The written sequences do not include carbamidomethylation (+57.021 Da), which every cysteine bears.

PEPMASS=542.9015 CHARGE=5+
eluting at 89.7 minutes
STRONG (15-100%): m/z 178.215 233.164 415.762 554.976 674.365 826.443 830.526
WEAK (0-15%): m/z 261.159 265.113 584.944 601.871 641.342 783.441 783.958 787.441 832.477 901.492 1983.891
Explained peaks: 415.76 = y7++, 601.87 = y10++ +PFK, 783.44 = y13++ +AEY, 554.98 = y14+++ +P, 674.37 = b6+, 787.44 = b7+ +I, 901.49 = b8+ +N
Ranked matches: {"GAFRIEINFPAEYPFKPPKITFK": "90%"}
PTMs: none; Calculated monoisotopic mass: 2709.4683 Da; Precursor mass error: +1.0 ppm; Bonds covered: 7 of 22; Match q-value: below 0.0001; Protein: Ubiquitin-conjugating enzyme E2 L3 (UBE2L3, P68036); Position in protein: 49-71; Organism: Homo sapiens; Residues the ladder does not order: G1-E6, A11-Y13, P14-K16, P17-K23

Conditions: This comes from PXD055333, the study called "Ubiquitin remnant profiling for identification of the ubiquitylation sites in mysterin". The sample originates from Homo sapiens. Recorded for this sample: strain: HEK293T; material: cells; genotype: mysterin RING finger and RZ finger mutant (H4014N/H4509A) overexpression; extract: K-ε-GG ubiquitin remnant peptide enrichment. Digestion was done with trypsin. Acquisition details: instrument Orbitrap Fusion Lumos, fragmentation HCD.